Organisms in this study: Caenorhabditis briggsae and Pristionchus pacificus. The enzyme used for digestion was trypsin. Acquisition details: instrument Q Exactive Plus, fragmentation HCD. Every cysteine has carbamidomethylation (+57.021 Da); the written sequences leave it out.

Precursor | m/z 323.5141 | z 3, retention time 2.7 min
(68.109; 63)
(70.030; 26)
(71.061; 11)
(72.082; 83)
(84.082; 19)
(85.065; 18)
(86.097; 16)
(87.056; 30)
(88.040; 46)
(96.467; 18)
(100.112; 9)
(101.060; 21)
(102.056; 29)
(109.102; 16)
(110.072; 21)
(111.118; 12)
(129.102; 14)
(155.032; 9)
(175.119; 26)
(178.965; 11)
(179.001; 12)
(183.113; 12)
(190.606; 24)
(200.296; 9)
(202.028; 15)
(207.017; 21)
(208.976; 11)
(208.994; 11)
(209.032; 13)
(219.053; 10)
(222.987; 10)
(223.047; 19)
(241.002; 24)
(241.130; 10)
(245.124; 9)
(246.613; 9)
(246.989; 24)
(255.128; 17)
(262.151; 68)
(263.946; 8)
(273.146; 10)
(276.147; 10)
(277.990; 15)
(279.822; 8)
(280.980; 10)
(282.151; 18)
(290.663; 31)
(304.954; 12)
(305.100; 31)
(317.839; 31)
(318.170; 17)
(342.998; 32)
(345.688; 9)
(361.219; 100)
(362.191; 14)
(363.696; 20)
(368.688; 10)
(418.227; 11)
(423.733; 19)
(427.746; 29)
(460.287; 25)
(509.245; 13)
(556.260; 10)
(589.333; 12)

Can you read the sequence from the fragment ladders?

For precursor m/z 323.5141 and charge 3+: neutral mass 967.520 Da.

y ladder (C-terminus first), start = water + proton (19.018):
y1 175.119: +156.101 = R
y2 262.151: +87.032 = S
y3 361.219: +99.068 = V
y4 460.287: +99.068 = V
y5 589.333: +129.046 = E
Delta (MH+ - last y): 379.19 = an unread stretch

Reading, N- to C-terminus: (379.19 Da)EVVSR (unresolved stretches are given as masses).

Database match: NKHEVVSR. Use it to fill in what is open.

NKH weighs 379.197, for the gap of 379.19.
Peptide mass: 967.520 Da (calculated).

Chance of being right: 0.99
Matched peaks: y3 361.219 | immonium V 72.082 | y2 262.151 | prec-17^3 317.839 | a1 87.056 | y7^2 427.746 | immonium E 102.056 | y1 175.119 | y4 460.287 | b3^2 190.606 | immonium H 110.072 | y6^2 363.696 | immonium K-17 84.082 | b4^2 255.128 | b3-18 362.191 | b4 509.245 | y5 589.333 | b6-17^2 345.688 | b4-17^2 246.613 | y2-17 245.124